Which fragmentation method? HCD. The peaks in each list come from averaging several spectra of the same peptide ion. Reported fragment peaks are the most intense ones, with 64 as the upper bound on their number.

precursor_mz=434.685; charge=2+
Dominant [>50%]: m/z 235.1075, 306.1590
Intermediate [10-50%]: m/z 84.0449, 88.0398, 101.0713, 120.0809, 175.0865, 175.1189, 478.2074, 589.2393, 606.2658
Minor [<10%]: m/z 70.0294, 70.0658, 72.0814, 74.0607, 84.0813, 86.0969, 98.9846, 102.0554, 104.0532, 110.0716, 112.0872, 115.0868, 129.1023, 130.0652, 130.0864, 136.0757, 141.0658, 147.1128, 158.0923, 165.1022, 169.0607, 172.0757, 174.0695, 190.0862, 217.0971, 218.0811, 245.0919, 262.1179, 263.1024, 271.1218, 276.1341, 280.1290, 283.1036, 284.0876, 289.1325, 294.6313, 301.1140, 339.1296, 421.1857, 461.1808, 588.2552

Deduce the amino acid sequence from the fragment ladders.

Precursor neutral mass is 867.355 Da (m/z 434.685, charge state 2+).

Here is the y series, read from the C-terminus and starting from water plus a proton (19.018):
y1 175.1189: +156.1011 = R
y2 306.1590: +131.0401 = M
y3 421.1857: +115.0267 = D
y4 478.2074: +57.0217 = G
y5 606.2658: +128.0584 = Q
From the last y ion up to MH+: 262.10 = a gap that fits D + F, or M + M (order open)

So far the sequence reads <gap 262.10>QGDMR, with masses in place of the unread parts.

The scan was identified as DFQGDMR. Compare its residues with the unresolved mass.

262.10 = DF (calculated 262.095)
The peptide's calculated mass is 867.355 Da.

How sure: very high, 99%
Fragment matches:
a2: 235.1075
y2: 306.1590
Imm-F: 120.0809
y1: 175.1189
Imm-Q: 101.0713
y4: 478.2074
y5: 606.2658
Imm-Q-17: 84.0449
a1: 88.0398
y5-17: 589.2393
b2: 263.1024
y5-18^2: 294.6313
b2-18: 245.0919
y2-17: 289.1325
y1-17: 158.0923
Imm-M: 104.0532
y3: 421.1857
y5-18: 588.2552
internal FQ: 276.1341
Imm-R-17: 112.0872
internal QGD: 301.1140
y4-17: 461.1808